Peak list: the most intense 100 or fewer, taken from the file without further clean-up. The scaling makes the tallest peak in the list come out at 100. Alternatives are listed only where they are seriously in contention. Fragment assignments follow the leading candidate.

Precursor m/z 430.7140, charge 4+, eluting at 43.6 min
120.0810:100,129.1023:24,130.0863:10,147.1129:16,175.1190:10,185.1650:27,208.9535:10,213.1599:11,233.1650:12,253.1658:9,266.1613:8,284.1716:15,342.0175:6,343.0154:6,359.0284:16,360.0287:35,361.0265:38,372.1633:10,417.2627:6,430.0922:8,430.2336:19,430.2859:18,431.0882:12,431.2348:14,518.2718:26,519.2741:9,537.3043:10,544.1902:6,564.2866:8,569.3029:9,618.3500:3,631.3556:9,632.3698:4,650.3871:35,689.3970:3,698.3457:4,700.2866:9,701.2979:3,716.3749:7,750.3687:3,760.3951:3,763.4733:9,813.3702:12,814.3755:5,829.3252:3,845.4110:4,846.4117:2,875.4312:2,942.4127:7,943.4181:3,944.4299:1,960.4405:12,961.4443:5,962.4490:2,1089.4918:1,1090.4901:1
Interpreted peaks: 147.1129 [y(1)]; 284.1716 [y(2)]; 518.2718 [y(4)]; 631.3556 [y(5)]; 760.3951 [y(6)]; 875.4312 [y(7)]; 417.2627 [b(3)]; 716.3749 [b(6)]; 845.4110 [b(7)]; 960.4405 [b(8)]; 1089.4918 [b(9)]; 129.1023 [y(1)-H2O]; 130.0863 [y(1)-NH3]; 266.1613 [y(2)-H2O]; 942.4127 [b(8)-H2O]; 233.1650 [a(2)]; 372.1633 [internal SFH]; 544.1902 [internal PSDED]; 120.0810 [Imm-F]; 519.2741 [y(4) iso1]; 846.4117 [b(7) iso1]; 943.4181 [b(8)-H2O iso1]; 944.4299 [b(8)-H2O iso2]; 961.4443 [b(8) iso1]; 962.4490 [b(8) iso2]; 1090.4901 [b(9) iso1]
ID: FLRPSDEDELSFHK, probability 0.99
Modifications: none; Chemical formula: C77H114N20O25; Theoretical neutral mass: 1718.8264 Da; Error: +0.3 ppm; Cleavages seen: 8 of 13; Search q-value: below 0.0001; Source protein: CWF19-like protein 2 (Cwf19l2, Q8BG79); Residues: 362-375; Taxon: Mus musculus; Measured neutral mass: 1718.827 Da; Residues whose order the peaks leave open: F1-R3, P4-D6, S11-F12

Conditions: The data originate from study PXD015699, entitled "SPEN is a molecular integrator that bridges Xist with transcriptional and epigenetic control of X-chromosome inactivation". Organism of origin: Mus musculus. The sample: material: nuclear extract; extract: GFP-trap immunoprecipitate. Protease for the digest: trypsin. These are HCD spectra acquired on Q Exactive HF-X.